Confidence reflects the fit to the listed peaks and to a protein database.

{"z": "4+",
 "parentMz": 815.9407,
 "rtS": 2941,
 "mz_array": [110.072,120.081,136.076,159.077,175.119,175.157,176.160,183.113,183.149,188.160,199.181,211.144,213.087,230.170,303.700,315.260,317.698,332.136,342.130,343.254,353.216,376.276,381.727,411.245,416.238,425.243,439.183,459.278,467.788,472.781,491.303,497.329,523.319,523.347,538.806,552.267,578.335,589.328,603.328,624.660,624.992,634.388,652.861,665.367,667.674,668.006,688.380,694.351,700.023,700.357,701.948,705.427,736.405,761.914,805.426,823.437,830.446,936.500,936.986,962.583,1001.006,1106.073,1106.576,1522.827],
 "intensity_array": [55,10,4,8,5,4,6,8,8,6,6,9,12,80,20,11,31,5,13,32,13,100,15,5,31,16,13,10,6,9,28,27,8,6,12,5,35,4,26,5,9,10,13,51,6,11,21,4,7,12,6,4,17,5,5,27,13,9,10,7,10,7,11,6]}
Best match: [+229.1629]-LPGHAGSINEVAFHPDEPIILSASSDK[+229.1629] at M+1 [high, 90%]
PTMs: a TMT 6/10/11-plex tag on the N-terminus and a TMT 6/10/11-plex tag on K27 | Intensity explained: 86% | Bond coverage: 22 of 26 | Protein match: U5 small nuclear ribonucleoprotein 40 kDa protein (Snrnp40, Q6PE01) | Location: 324-350 | Protein's organism: Mus musculus | Precursor neutral mass: 3259.734 Da (M+1 peak) | Order not fixed by the main ion series: P2-G3, I8-N9, P15-D16
Identified fragments: 110.07 immonium H, 120.08 immonium F, 159.08 int SA, 183.15 int PI-CO, 211.14 int PI, 213.09 int PD, 230.17 tag ion, 315.26 a1, 317.70 b4++, 342.13 int PDE, 343.25 b1, 353.22 b5++, 376.28 y1, 381.73 b6++, 416.24 b7-H2O++, 425.24 b7++, 439.18 int PDEP, 472.78 b8-H2O++, 491.30 y2, 497.33 b3, 538.81 b9++, 552.27 int PDEPI, 578.34 y3, 603.33 b10++, 624.66 b16+++, 624.99 b16+++ iso1, 634.39 b4, 652.86 b11++, 665.37 y4, 667.67 b17+++, 668.01 b17+++ iso1, 688.38 b12++, 700.02 b18+++, 700.36 b18+++ iso1, 705.43 b5, 736.41 y5, 761.91 b13++, 805.43 y6-H2O, 823.44 y6, 830.45 b14++, 1001.01 b17++, 1106.07 b19++, 1106.58 b19++ iso1, 1522.83 b13

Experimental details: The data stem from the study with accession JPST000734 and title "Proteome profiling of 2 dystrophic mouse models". Biological source: Mus musculus. Sample conditions: strain: C57BL/6 background; material: tibialis anterior muscle; health: mixed: healthy and Duchenne muscular dystrophy models; time: 16 weeks of age; multiplexed genotypes: wild type, mdx, mdx52 (3 mice each); fraction: IEF fraction 66. Protein cleavage by trypsin. Instrument = Q Exactive; fragmentation = HCD.